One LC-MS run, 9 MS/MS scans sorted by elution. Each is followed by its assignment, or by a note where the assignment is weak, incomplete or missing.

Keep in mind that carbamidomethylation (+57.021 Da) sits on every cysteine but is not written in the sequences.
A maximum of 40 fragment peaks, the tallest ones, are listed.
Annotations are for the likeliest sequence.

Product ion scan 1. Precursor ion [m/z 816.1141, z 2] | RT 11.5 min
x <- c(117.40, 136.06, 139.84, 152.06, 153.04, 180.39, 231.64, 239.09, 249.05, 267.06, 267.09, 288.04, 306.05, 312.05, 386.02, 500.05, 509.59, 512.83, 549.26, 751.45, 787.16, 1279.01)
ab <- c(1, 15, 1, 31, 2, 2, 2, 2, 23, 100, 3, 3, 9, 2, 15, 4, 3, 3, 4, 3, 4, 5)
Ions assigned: no assignments
Leading candidate: no confident match

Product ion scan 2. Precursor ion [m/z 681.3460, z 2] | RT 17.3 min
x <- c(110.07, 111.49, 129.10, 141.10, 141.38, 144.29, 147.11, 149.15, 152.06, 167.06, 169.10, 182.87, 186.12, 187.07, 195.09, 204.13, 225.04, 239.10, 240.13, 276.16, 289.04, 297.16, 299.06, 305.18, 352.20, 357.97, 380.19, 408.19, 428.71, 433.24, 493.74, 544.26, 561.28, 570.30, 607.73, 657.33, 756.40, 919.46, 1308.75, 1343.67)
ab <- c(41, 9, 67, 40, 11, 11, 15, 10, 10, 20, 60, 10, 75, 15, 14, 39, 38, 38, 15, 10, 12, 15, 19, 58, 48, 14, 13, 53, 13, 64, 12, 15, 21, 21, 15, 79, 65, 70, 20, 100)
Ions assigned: no assignments
Leading candidate: none found

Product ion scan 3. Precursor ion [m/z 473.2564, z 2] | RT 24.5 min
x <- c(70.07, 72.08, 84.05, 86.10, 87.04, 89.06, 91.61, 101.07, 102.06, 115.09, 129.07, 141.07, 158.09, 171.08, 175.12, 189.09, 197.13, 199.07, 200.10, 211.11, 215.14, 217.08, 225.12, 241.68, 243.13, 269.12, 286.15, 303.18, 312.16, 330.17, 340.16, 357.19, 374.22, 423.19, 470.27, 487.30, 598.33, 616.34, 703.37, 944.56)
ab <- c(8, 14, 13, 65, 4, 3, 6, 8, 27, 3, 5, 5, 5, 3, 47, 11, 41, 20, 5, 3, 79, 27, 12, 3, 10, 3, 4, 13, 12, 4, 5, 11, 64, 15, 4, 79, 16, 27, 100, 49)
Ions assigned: y(1) +R at 175.12, y(2) +Q at 303.18, y(3) +A at 374.22, y(4) +I at 487.30, y(5) +E at 616.34, y(6) +S at 703.37, b(2) +EL at 243.13, b(3) +S at 330.17, y(1)-NH3 at 158.09, y(2)-NH3 at 286.15, y(3)-NH3 at 357.19, y(4)-NH3 at 470.27, y(5)-H2O at 598.33, b(2)-H2O at 225.12, b(3)-H2O at 312.16, a(1) at 102.06, a(2) at 215.14, int(SE-CO) at 189.09, int(SE-H2O) at 199.07, int(AQ) at 200.10, int(SE) at 217.08, imm E-H2O at 84.05, imm L/I at 86.10, imm Q at 101.07
Leading candidate: ELSEIAQR
Probability correct: 99%
Lower-ranked matches: none close

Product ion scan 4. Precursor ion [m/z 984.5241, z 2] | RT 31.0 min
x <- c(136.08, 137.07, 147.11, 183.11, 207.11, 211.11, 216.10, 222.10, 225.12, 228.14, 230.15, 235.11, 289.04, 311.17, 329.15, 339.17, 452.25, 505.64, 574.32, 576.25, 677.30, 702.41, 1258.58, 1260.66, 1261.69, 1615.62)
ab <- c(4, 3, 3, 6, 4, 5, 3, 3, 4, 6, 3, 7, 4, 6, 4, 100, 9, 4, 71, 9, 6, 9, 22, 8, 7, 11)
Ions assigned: y(1) +K at 147.11, y(6) at 574.32, y(7) +K at 702.41, b(2) +(pyro)-QV at 211.11, b(3) +Q at 339.17, b(4) +L at 452.25, a(2) at 183.11, a(3) at 311.17, int(QS) at 216.10, int(VQ) at 228.14, int(TK) at 230.15, int(PGSS) at 329.15
Leading candidate: (pyro)-QVQLQQSGAELTKPGSSVK
Probability correct: 90%
Lower-ranked matches: none close

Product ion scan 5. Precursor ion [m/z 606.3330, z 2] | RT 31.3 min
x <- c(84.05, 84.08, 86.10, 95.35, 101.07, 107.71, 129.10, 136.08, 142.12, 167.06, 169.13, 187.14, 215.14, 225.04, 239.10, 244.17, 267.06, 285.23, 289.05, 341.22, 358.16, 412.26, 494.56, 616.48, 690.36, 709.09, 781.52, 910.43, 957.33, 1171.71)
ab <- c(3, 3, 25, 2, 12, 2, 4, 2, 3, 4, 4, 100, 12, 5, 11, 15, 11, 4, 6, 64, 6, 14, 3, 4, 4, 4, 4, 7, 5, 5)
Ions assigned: no assignments
Leading candidate: not identified

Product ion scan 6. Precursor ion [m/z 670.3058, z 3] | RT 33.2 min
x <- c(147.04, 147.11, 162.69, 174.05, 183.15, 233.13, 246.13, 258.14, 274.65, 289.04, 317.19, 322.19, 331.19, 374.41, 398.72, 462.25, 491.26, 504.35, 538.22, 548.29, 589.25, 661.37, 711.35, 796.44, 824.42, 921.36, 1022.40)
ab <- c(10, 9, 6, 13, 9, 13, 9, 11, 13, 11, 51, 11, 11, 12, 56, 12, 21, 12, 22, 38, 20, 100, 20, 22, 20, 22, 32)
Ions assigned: no assignments
Leading candidate: none found

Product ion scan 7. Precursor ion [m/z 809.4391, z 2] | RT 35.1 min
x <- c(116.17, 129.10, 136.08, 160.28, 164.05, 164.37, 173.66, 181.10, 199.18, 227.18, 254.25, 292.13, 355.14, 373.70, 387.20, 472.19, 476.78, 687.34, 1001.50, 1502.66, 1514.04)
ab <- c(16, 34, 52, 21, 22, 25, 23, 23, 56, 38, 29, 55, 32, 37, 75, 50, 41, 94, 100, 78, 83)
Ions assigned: y(3) +PDR at 387.20, y(7) at 687.34, y(10) +SNL at 1001.50, b(2) +LI at 227.18, a(2) at 199.18, int(YQ) at 292.13, imm Y at 136.08
Leading candidate: LIYQVSNLGSGVPDR
Probability correct: 90%
Lower-ranked matches: none close

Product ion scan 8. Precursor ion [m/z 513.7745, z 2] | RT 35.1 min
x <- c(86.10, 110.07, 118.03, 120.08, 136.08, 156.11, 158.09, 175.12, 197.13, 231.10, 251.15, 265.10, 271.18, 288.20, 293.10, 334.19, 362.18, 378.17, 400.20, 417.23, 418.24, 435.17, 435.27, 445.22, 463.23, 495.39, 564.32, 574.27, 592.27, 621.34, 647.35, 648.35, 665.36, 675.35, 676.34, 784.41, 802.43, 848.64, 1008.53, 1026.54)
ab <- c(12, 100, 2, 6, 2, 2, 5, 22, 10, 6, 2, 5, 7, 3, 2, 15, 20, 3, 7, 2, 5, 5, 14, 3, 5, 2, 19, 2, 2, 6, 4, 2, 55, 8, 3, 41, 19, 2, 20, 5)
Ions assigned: y(1) +R at 175.12, y(2) +L at 288.20, y(3) +F at 435.27, y(4) +E at 564.32, y(5) +T at 665.36, y(6) +H at 802.43, b(3) +(pyro)-QLH at 362.18, b(4) +T at 463.23, b(5) +E at 592.27, y(1)-NH3 at 158.09, y(2)-NH3 at 271.18, y(3)-NH3 at 418.24, y(5)-H2O at 647.35, y(6)-H2O at 784.41, b(4)-H2O at 445.22, b(5)-H2O at 574.27, a(2) at 197.13, a(3) at 334.19, prec at 1026.54, int(TE) at 231.10, int(LH) at 251.15, int(TEF) at 378.17, imm L/I at 86.10, imm H at 110.07, imm F at 120.08
Leading candidate: (pyro)-QLHTEFLR
Probability correct: 99%
Lower-ranked matches: none close

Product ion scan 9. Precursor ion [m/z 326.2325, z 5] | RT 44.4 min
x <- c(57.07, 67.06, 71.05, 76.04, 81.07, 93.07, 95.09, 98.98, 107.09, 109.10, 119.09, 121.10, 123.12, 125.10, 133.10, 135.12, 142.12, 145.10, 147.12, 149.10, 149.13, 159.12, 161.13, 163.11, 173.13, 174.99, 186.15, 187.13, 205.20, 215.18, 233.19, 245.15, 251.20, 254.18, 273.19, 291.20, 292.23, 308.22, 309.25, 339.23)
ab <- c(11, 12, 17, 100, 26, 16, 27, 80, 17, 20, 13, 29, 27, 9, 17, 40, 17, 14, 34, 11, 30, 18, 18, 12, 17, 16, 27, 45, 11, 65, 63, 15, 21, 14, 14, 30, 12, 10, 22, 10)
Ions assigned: no assignments
Leading candidate: unassigned

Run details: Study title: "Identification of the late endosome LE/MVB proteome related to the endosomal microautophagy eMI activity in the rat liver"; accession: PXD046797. The sample under study is from Rattus norvegicus. Experimental condition: material: liver subcellular fraction; extract: co-immunoprecipitation. Proteolysis: trypsin.